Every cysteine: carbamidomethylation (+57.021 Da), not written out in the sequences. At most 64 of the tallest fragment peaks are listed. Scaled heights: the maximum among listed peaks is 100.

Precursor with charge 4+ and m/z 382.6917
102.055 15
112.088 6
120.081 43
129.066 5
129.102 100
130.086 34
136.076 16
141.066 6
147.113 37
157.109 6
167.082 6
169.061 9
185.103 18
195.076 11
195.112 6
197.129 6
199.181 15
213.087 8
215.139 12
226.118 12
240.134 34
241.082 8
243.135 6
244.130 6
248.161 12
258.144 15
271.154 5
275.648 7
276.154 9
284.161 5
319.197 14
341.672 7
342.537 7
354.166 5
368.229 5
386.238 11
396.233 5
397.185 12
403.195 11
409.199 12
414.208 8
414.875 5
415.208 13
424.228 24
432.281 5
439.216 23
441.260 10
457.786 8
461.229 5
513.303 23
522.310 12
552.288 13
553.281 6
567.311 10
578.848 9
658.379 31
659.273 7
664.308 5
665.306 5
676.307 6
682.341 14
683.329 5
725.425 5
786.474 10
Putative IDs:
  EGVRQEFDKYEK (high)
PTMs: none
Theoretical neutral mass: 1526.7365 Da
Precursor error: +0.8 ppm
Matched intensity: 51%
Species: Helicobacter cinaedi
Precursor neutral mass: 1526.738 Da
Order not shown by the fragments: E1-V3, R4-E6
Fragment annotation: y1 (147.113) | y2 (276.154) | y3 (439.216) | y4 (567.311) | y4^2+ (284.161) | y5 (682.341) | y5^2+ (341.672) | y6^2+ (415.208) | y9^3+ (414.875) | y1-H2O (129.102) | y1-NH3 (130.086) | y4-NH3^2+ (275.648) | y5-NH3 (665.306) | b2-H2O (169.061) | b4-H2O (424.228) | b5-H2O (552.288) | b5-NH3 (553.281) | a1 (102.055) | a3 (258.144) | internal-RQE (414.208) | R-NH3 immonium (112.088) | F immonium (120.081) | Y immonium (136.076)
Likely also present: EELIEKKPELATK, charge 4, m/z 382.72; its peaks: y2 (248.161) | y3 (319.197) | y4 (432.281) | y6 (658.379) | y7 (786.474)

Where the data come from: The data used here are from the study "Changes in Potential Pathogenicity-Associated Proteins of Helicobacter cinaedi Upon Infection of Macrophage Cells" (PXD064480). The sample derives from Helicobacter cinaedi CCUG 18818 = ATCC BAA-847. Sample details: strain: ATCC BAA-847. Enzyme used for proteolysis: trypsin. Acquisition instrument: Q Exactive HF.